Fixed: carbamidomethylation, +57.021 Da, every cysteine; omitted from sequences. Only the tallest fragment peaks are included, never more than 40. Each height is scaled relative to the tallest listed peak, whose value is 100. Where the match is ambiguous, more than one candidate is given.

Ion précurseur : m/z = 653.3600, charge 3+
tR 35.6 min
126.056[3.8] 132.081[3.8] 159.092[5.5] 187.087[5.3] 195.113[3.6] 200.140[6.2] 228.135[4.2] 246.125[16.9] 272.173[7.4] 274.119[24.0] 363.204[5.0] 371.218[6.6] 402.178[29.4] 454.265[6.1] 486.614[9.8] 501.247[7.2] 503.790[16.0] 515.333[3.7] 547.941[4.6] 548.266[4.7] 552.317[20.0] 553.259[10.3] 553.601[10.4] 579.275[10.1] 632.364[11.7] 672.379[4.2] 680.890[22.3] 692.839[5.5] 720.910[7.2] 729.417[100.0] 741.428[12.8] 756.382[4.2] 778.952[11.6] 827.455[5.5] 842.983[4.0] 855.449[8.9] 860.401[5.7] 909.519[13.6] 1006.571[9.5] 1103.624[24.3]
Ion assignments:
272.173,y2
632.364,y11 2+
680.890,y12 2+
729.417,y13 2+
778.952,y14 2+
842.983,y15 2+
274.119,b2
402.178,b3
501.247,b4
672.379,y12-NH3 2+
720.910,y13-NH3 2+
246.125,a2
195.113,int PP
200.140,int QV-CO
228.135,int QV
363.204,int PPPA
159.092,imm. W
ID: SWQVPPPAPEVQIRTPR (prob. 90%)
PTMs: none
Explained intensity: 57%
Cleavages seen: 6 of 16
Measured neutral mass: 1957.058 Da

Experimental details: Sample: Homo sapiens. Proteins were digested with trypsin. Spectra were acquired by HCD fragmentation.